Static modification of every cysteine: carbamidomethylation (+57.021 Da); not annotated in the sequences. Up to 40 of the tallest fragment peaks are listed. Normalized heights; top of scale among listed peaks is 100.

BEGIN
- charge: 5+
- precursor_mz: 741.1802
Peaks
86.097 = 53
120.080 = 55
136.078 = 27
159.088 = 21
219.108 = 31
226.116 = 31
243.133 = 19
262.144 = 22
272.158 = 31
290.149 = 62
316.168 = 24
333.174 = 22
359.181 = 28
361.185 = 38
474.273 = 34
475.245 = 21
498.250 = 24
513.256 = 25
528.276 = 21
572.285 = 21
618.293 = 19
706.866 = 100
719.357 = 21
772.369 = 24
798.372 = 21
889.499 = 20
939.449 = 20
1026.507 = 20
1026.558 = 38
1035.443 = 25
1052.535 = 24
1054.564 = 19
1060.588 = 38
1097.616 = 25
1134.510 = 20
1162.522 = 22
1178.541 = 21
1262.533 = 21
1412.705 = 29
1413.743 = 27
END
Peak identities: {"262.144": "y2+ +DK", "889.499": "y8+", "1026.558": "y9+ +H", "1097.616": "y10+ +A", "706.866": "y13++ +PAF", "290.149": "b3+ +AAF", "361.185": "b4+ +A", "474.273": "b5+ +L", "272.158": "internal LSA", "316.168": "internal PAF", "528.276": "internal REEL", "86.097": "imm L/I", "120.080": "imm F"}
Top candidate: AAFALGGLGSGFASNREELSALVAPAFAHTSQVLVDK - tentative

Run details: The sample was prepared from Homo sapiens. Experimental condition: strain: 201B7 induced pluripotent stem cell line (passage 32); material: cell lysate tryptic digest. Protease used: trypsin. Instrument | TripleTOF 5600.